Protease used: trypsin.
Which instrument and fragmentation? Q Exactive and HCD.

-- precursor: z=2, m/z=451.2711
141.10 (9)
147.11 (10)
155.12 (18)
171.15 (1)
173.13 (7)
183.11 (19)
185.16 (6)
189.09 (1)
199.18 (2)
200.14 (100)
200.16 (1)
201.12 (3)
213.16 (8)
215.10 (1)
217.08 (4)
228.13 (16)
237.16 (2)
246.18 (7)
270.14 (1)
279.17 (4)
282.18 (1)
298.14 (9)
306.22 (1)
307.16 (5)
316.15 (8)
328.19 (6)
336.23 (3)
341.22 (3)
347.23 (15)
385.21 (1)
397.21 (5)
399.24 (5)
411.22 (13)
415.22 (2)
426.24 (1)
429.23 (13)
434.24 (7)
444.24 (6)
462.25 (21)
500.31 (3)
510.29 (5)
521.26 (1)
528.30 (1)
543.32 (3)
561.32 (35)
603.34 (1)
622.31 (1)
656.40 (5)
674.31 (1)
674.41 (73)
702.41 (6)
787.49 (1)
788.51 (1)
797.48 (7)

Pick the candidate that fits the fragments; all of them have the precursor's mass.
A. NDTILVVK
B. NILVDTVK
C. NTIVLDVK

Answer: B, NILVDTVK. Totals of matched b and y ions: 3 for A, 9 for B and 3 for C.

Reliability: very strong, 99%
Assigned peaks:
147.11 → y1
173.13 → internal TV-CO
183.11 → internal TV-H2O
185.16 → internal LV-CO
189.09 → internal DT-CO
200.14 → a2
201.12 → internal TV
213.16 → internal LV
215.10 → internal VD
217.08 → internal DT
228.13 → b2
246.18 → y2
298.14 → internal VDT-H2O
316.15 → internal VDT
328.19 → internal LVD
341.22 → b3
347.23 → y3
429.23 → internal LVDT
444.24 → y4-H2O
462.25 → y4
543.32 → y5-H2O
561.32 → y5
656.40 → y6-H2O
674.41 → y6
787.49 → y7